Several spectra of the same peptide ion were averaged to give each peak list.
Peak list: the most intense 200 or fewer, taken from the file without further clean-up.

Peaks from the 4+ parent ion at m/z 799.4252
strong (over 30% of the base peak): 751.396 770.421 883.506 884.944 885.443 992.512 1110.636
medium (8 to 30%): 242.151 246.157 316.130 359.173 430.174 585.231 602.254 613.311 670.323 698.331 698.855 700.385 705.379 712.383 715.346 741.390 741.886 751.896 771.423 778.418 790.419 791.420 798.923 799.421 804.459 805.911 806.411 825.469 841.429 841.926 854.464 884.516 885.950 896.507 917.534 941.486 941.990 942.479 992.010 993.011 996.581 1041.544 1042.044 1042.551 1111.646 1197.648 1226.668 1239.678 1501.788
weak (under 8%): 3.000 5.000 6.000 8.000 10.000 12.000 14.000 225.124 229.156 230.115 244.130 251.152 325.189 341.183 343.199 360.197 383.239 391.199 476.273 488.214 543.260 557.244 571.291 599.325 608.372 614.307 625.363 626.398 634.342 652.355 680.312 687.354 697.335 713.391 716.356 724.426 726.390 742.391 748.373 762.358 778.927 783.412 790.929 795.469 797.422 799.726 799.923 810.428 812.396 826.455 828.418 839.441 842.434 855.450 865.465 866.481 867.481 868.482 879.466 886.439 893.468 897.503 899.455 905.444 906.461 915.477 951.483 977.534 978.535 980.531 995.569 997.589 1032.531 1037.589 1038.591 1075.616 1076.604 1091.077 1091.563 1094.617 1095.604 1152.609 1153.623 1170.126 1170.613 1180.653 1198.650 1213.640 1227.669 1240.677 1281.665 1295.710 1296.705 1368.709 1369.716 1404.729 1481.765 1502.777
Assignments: y5 = 625.363, y7 = 795.469, y11 = 1295.710, y13 = 1481.765, y13++ = 741.390, y14++ = 805.911, y15++ = 841.429, y16++ = 884.944, y17++ = 941.486, y18++ = 992.010, y19++ = 1041.544, y20++ = 1091.077, y22++ = 1170.126, b2 = 242.151, b3 = 343.199, b6 = 626.398, y2-NH3 = 229.156, y19-H2O++ = 1032.531, b2-NH3 = 225.124, b3-H2O = 325.189, b6-H2O = 608.372, b11-H2O = 1095.604, precursor++++ = 799.421, y13++ isotope = 741.886, y13++ 2nd isotope = 742.391, y14++ isotope = 806.411, y15++ isotope = 841.926, y15++ 2nd isotope = 842.434, y16++ isotope = 885.443, y16++ 2nd isotope = 885.950, y16++ 3rd isotope = 886.439, y17++ isotope = 941.990, y17++ 2nd isotope = 942.479, y18++ isotope = 992.512, y18++ 2nd isotope = 993.011, y19++ isotope = 1042.044, y19++ 2nd isotope = 1042.551, y20++ isotope = 1091.563, y22++ isotope = 1170.613, y11 isotope = 1296.705
Proposed sequence: LQTLGLTQ(deam)GTVVTISAEGEDEQKAVEHLVK
Estimated confidence: confident
Not ruled out: none
PTMs: deamidation on Q8
Elemental formula: C138H232N36O50
Intensity explained: 32%
Bond coverage: 15 of 29
Protein: Phosphocarrier protein HPr (ptsH, P0AA04)
Residues: 50-79
Species: Escherichia coli

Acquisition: The material is from Escherichia coli. The experiment used HCD for fragmentation.